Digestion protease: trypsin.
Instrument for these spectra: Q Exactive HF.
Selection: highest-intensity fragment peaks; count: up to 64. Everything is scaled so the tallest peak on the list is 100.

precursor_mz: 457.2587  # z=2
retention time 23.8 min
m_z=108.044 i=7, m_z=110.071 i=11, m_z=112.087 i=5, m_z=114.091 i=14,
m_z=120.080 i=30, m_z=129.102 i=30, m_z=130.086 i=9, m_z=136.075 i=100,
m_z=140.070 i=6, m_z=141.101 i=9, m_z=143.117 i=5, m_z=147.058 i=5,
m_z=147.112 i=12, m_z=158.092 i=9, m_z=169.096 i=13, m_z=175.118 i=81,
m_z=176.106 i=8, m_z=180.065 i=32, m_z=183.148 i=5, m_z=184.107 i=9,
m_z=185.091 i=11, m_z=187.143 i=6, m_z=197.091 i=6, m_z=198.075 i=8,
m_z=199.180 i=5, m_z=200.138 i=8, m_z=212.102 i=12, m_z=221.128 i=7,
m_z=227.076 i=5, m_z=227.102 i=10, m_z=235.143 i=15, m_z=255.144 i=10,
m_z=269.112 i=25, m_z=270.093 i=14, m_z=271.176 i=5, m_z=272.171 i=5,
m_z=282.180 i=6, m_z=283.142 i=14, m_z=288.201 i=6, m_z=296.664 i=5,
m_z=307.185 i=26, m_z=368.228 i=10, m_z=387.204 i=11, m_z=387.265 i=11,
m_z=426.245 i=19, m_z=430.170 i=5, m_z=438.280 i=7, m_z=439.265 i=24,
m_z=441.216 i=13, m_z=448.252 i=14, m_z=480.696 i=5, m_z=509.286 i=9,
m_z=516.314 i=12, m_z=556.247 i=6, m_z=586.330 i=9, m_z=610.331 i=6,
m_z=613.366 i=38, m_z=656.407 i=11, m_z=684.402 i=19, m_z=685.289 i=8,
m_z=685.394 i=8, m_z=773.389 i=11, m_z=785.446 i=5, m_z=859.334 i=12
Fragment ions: 112.09 = imm R-NH3; 158.09 = y1-NH3; 175.12 = y1; 212.10 = b2-H2O; 271.18 = y2-NH3; 283.14 = b3-H2O; 288.20 = y2; 307.19 = y5(2+); 387.27 = y3; 448.25 = precursor-H2O(2+); 516.31 = y4; 613.37 = y5; 684.40 = y6; 785.45 = y7
Top candidate: QTAPEVLR, high, 99%
Modified residues: none | Monoisotopic mass: 912.5029 Da | Explained intensity: 29% | Bond coverage: 7 of 7 | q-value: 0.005 | Cleavage: one end was not made by the enzyme | Order taken from the database: none